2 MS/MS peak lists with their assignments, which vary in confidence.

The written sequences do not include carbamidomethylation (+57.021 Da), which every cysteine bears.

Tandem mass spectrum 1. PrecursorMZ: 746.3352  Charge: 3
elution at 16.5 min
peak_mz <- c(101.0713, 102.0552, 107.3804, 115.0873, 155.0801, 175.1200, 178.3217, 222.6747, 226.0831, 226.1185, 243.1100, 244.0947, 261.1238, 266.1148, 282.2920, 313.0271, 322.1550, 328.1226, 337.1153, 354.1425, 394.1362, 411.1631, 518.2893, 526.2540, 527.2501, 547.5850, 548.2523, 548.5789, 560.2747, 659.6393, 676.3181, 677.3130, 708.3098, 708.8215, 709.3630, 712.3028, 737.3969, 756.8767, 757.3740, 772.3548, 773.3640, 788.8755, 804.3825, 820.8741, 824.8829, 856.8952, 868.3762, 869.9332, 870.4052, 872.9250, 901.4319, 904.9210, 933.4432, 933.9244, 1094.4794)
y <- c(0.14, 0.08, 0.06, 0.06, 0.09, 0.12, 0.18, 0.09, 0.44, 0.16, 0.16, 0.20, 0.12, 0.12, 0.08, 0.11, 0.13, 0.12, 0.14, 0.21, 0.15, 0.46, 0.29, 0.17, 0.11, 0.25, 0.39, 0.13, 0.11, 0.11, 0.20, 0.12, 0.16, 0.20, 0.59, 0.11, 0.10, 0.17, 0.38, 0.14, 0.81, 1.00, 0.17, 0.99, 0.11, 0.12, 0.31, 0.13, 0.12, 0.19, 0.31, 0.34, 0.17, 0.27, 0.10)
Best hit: ENQGPAPQGMIM[Oxidation]GHPPQEM[Oxidation]R
Chance of being right: 70%
Could also be: ENQGPAPQGM[Oxidation]IMGHPPQEM[Oxidation]R (prob. 30%)
The site of the modification is ambiguous.
Assigned peaks (best match): y14-CH4SO 2+ = 788.8755; y14 2+ = 820.8741; y6 = 773.3640; y6-CH4SO = 709.3630; b4-H2O = 411.1631; b2-H2O = 226.0831; y16 2+ = 904.9210; y17-CH4SO 2+ = 901.4319; b3-H2O = 354.1425; y5 = 676.3181; b2 = 244.0947; y16-CH4SO 2+ = 872.9250; b8-H2O = 804.3825; y17 2+ = 933.4432; internal-GPA = 226.1185; y12 2+ = 708.3098; Q immonium = 101.0713; y13 2+ = 772.3548; y2 = 322.1550; y1 = 175.1200; a1 = 102.0552

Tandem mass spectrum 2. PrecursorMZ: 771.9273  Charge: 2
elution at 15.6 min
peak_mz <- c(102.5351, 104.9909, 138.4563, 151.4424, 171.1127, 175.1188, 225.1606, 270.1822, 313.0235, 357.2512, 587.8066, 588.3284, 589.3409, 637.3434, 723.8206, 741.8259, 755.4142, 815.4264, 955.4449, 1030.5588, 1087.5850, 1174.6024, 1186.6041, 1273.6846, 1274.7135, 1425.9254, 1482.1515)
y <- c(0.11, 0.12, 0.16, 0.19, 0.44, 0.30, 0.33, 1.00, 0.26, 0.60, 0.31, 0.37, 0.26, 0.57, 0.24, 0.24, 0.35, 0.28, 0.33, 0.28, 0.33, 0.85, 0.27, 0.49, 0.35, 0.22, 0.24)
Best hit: GLVVSGSKDSQQPIK
Chance of being right: 99%
Could also be: none found
Theoretical neutral mass: 1541.8413 Da | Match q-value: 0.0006
Assigned peaks: b3 = 270.1822; y11 = 1174.6024; y3 = 357.2512; y12 2+ = 637.3434; y12 = 1273.6846; b2 = 171.1127; y10 = 1087.5850; y11 2+ = 587.8066; y9 = 1030.5588; y7 = 815.4264; b12 = 1186.6041

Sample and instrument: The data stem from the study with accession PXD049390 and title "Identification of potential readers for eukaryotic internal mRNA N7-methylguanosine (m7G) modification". The sample was obtained from Homo sapiens. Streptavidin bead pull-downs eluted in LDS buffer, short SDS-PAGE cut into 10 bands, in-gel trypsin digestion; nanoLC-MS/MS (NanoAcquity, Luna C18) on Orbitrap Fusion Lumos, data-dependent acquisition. Experimental condition: strain: HepG2; material: cell lysate; extract: biotinylated RNA probe streptavidin pull-down; fraction: gel band 02. Enzymatic digestion was performed using trypsin. Measured on Orbitrap Fusion Lumos.